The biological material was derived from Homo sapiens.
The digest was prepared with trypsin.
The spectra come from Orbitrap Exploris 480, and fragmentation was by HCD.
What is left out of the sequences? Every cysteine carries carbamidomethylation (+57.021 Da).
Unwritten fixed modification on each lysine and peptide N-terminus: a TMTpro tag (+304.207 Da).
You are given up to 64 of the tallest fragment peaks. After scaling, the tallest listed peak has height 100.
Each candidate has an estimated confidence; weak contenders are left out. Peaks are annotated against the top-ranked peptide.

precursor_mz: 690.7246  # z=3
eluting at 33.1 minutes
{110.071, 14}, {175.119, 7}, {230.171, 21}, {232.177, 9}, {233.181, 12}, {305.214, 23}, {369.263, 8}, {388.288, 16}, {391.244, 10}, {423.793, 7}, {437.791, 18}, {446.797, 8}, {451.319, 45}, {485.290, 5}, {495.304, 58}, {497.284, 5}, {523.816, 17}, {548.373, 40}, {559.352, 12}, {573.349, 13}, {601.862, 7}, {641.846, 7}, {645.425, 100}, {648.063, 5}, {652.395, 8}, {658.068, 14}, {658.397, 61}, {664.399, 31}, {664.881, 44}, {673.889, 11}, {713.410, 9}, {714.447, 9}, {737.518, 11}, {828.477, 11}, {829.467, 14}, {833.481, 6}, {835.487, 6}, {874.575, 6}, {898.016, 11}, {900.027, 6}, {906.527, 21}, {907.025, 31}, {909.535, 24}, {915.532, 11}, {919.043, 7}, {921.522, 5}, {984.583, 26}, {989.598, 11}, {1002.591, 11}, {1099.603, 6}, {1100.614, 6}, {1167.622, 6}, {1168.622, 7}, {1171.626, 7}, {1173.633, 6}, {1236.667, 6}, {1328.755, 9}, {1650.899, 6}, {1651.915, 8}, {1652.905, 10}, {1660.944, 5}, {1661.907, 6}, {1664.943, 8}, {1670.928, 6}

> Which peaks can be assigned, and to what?
110.071 = imm. H | 305.214 = whole tag | 369.263 = b1^2 | 437.791 = b2^2 | 451.319 = y1 | 548.373 = y2 | 645.425 = y3 | 658.068 = precursor-H3PO4^3 | 714.447 = y4-H3PO4 | 737.518 = b1 | 874.575 = b2 | 984.583 = y8-H3PO4

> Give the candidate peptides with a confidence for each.
1. KHNGVGGS[Phospho]PPK 99%

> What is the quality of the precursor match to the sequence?
The error is -4.1 ppm, given a calculated m/z of 690.7274.

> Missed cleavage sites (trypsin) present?
Missed after K1; count 1.